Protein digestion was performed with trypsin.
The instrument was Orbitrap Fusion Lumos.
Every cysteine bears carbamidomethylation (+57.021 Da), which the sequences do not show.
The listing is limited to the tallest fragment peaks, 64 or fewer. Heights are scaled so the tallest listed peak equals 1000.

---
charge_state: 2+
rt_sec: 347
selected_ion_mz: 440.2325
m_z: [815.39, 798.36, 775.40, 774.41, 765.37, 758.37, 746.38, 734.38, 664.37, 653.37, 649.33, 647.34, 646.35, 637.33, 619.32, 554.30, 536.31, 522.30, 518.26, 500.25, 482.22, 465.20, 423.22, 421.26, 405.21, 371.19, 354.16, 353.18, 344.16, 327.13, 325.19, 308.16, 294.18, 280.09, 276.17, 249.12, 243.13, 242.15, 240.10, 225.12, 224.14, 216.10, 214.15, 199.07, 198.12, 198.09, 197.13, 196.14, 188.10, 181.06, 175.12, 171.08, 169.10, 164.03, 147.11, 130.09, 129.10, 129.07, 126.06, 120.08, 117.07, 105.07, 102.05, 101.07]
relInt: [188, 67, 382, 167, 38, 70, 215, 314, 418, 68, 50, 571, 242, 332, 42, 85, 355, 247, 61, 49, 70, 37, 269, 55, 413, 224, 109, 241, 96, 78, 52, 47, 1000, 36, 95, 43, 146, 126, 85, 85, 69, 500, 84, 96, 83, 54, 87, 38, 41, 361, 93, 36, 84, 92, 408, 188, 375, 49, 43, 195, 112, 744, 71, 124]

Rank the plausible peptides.
SQQLEFK
Probability: 99%

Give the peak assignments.
101.07 [immonium Q]; 102.05 [immonium E]; 120.08 [immonium F]; 129.10 [y1-H2O]; 130.09 [y1-NH3]; 147.11 [y1]; 188.10 [a2]; 198.09 [b2-H2O]; 199.07 [b2-NH3]; 214.15 [QL-CO internal]; 216.10 [b2]; 225.12 [LE-H2O internal]; 242.15 [QL internal]; 243.13 [LE internal]; 276.17 [y2-H2O]; 294.18 [y2]; 327.13 [b3-NH3]; 344.16 [b3]; 353.18 [QLE-H2O internal]; 371.19 [QLE internal]; 405.21 [y3-H2O]; 423.22 [y3]; 518.26 [QLEF internal]; 536.31 [y4]; 646.35 [y5-H2O]; 647.34 [y5-NH3]; 664.37 [y5]; 774.41 [y6-H2O]; 775.40 [y6-NH3]